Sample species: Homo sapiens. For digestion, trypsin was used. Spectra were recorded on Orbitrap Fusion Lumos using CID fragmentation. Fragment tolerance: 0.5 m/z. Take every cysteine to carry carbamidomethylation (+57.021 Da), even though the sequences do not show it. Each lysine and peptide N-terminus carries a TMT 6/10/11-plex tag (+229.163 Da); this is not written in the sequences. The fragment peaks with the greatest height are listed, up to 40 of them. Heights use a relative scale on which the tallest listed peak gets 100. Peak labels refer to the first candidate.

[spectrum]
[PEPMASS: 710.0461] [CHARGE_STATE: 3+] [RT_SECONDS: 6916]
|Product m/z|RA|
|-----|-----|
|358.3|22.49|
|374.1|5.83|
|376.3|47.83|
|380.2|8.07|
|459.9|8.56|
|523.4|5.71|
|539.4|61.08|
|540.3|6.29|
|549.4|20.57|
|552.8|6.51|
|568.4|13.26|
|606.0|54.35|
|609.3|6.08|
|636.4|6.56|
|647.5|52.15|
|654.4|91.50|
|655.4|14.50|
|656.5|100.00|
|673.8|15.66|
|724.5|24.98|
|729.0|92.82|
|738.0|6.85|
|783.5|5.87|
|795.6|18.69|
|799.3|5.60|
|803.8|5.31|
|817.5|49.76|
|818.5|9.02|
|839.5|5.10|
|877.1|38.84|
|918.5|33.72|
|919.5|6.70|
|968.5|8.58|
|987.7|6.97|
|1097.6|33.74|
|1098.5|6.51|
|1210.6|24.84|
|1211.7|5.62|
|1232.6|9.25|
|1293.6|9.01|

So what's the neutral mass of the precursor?
Using (m/z − 1.00728) × 3, the mass is 2127.116 Da.

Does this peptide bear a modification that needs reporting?
No modifications to list.

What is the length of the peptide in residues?
Number of residues: 14.

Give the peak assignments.
656.5 [b10++], 729.0 [b11-H2O++], 654.4 [y3], 539.4 [y2], 606.0 [b9++], 647.5 [b10-H2O++], 817.5 [y4], 376.3 [y1], 877.1 [b13++], 1097.6 [b8], 918.5 [y5], 724.5 [b5], 1210.6 [b9], 358.3 [b1 or y1-H2O], 549.4 [b8++], 795.6 [b12++], 655.4 [y3 isotope], 568.4 [b3], 818.5 [y4 isotope], 968.5 [b7], 459.9 [y5++], 738.0 [b11++], 919.5 [y5 isotope], 1098.5 [b8 isotope], 540.3 [y2 isotope], 1211.7 [b9 isotope], 799.3 [y4-H2O], 839.5 [b6]

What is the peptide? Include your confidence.
QPIGVDEEITYDYK
How sure: very strong
Lower-ranked matches: nothing close

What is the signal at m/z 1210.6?
You are looking at b9 at m/z 1210.6, which corresponds to the first 9 residues (QPIGVDEEI), charge 1+.

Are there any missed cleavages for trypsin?
There are none.

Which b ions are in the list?
b3, b5, b6, b7, b8, b9, b10, b11, b12 and b13.